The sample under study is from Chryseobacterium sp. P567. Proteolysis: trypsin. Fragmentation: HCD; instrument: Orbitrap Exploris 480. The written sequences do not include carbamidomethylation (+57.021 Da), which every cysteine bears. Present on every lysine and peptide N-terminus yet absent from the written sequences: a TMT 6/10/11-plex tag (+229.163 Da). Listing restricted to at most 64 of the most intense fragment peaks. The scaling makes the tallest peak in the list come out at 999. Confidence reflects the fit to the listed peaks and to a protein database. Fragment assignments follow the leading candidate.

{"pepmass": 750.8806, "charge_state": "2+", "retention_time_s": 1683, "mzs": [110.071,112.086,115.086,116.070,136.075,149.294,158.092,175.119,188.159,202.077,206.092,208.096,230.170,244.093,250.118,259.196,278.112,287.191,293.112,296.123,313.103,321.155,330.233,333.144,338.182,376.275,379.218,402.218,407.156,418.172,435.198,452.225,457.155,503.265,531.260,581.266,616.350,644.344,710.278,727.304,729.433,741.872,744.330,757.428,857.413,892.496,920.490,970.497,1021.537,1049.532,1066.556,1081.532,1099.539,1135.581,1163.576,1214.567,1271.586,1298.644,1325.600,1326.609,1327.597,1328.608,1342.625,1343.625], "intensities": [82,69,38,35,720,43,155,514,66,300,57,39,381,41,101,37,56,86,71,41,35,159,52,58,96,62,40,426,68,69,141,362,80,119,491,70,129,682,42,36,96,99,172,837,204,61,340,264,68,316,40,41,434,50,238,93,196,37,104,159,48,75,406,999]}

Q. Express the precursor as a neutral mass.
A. From (m/z − 1.00728) × 2 we get 1499.747 Da.

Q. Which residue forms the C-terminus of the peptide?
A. R (arginine).

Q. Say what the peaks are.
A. 757.43 (b5), 136.08 (immonium Y), 644.34 (b4), 175.12 (y1), 531.26 (b3), 1099.54 (y8), 402.22 (b2), 230.17 (cleaved tag), 452.23 (y3), 920.49 (b6), 1049.53 (b7), 970.50 (y7), 1163.58 (b8), 857.41 (y6), 744.33 (y5), 321.16 (y2-NH3), 158.09 (y1-NH3), 435.20 (y3-NH3), 616.35 (a4), 503.27 (a3), 250.12 (NY-CO internal), 741.87 (prec-H2O++), 338.18 (y2), 729.43 (a5), 1214.57 (y9), 287.19 (b1), 293.11 (YE internal), 581.27 (y4), 112.09 (immonium R-NH3), 1021.54 (a7), 407.16 (YEN internal), 892.50 (a6), 278.11 (NY internal), 1135.58 (a8), 1081.53 (y8-H2O), 244.09 (EN internal), 259.20 (a1), 727.30 (y5-NH3)

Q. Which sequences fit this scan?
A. GDEILYENYR
Conf.: high, 99%

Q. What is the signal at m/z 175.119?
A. m/z 175.119 represents y1, namely the last residue (R), charge 1+.

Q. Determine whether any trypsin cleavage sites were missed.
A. No, none.

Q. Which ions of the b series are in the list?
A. b1, b2, b3, b4, b5, b6, b7 and b8.